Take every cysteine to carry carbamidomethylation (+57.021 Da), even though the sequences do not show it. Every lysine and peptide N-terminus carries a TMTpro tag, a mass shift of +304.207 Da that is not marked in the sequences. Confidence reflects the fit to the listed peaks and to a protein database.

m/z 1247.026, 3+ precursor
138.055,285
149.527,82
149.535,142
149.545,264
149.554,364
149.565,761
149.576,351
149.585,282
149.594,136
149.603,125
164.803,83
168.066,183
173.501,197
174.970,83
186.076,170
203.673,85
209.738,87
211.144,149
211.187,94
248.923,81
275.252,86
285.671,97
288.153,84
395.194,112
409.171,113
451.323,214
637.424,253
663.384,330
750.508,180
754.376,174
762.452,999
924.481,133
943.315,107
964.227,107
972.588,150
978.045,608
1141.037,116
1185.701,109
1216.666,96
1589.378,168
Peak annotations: 395.19 is internal-PPAE, 451.32 is y1, 637.42 is y3, 663.38 is b3, 750.51 is y4, 762.45 is b4, 972.59 is b6, 978.05 is y16 2+, 1185.70 is b8
Ranked matches:
1) MNIVPIVNTNDAVVPPAEPNSDLQGVISVK: fairly confident
PTMs: only the fixed ones; Molecular formula: C153[13C]14H278N38[15N]4O51S; Monoisotopic mass: 3738.0523 Da; Intensity explained: 36%; Bond coverage: 8 of 29; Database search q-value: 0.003; Protein match: Isoform Short of Delta-1-pyrroline-5-carboxylate synthase (Aldh18a1, Q9Z110-2)

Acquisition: Origin (species): Mus musculus. Cleaved with trypsin. Fragmentation by HCD; spectra measured on Orbitrap Fusion.